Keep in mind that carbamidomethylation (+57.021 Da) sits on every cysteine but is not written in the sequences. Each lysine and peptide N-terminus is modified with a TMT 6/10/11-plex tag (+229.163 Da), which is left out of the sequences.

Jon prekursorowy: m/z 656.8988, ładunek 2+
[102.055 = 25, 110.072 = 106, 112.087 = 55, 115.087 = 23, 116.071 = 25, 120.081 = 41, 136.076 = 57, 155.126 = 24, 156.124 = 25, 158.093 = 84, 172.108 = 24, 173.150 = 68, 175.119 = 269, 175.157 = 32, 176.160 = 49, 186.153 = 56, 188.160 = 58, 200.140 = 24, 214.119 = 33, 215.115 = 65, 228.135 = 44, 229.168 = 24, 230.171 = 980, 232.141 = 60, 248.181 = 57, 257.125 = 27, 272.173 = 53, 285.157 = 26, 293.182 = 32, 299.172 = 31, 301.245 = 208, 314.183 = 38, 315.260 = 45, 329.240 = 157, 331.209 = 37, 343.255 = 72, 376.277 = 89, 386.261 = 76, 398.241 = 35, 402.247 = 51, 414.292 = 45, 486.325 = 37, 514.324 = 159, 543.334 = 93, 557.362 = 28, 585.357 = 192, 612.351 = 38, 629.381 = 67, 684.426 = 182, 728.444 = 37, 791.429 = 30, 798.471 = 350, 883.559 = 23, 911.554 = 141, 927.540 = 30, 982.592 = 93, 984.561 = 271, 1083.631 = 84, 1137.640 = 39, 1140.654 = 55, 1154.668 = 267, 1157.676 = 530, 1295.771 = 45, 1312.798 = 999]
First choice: VGQAVNLAVGR (prob. 0.99)
PTMs: only the fixed ones | Error: +0.4 ppm | Matched intensity: 69% | Protein: Alpha-catulin (CTNNAL1, Q9UBT7) | Location: 71-81 | Measured neutral mass: 1311.783 Da | Residues the ladder does not order: none
Peak assignments:
* 175.119 = y1
* 232.141 = y2
* 331.209 = y3
* 402.247 = y4
* 629.381 = y6
* 728.444 = y7
* 927.540 = y9
* 984.561 = y10
* 329.240 = b1
* 386.261 = b2
* 514.324 = b3
* 585.357 = b4
* 684.426 = b5
* 798.471 = b6
* 911.554 = b7
* 982.592 = b8
* 158.093 = y1-NH3
* 215.115 = y2-NH3
* 314.183 = y3-NH3
* 612.351 = y6-NH3
* 301.245 = a1
* 486.325 = a3
* 557.362 = a4
* 883.559 = a7
* 1312.798 = precursor
* 228.135 = internal AVG
* 257.125 = internal GQA
* 285.157 = internal AVN
* 299.172 = internal QAV
* 398.241 = internal AVNL
* 112.087 = imm R-NH3
* 230.171 = whole tag

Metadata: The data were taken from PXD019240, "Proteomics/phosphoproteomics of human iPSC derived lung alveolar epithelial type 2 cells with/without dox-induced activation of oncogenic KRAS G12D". The sample under study is from Homo sapiens. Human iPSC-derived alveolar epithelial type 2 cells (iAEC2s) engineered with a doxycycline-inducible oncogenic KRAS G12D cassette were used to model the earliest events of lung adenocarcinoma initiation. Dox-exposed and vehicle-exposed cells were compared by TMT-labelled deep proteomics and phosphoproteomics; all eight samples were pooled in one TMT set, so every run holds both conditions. Sample conditions: strain: iPSC line with NKX2-1 GFP and SFTPC tdTomato reporters; material: iPSC-derived alveolar epithelial type 2 cells; genotype: doxycycline-inducible KRAS G12D in AAVS1; extract: whole proteome; tmt mix: doxycycline vs vehicle. Cleavage enzyme: trypsin. The peptides were measured on Q Exactive HF-X. Charge deconvolution was applied to those fragments whose charge was readable.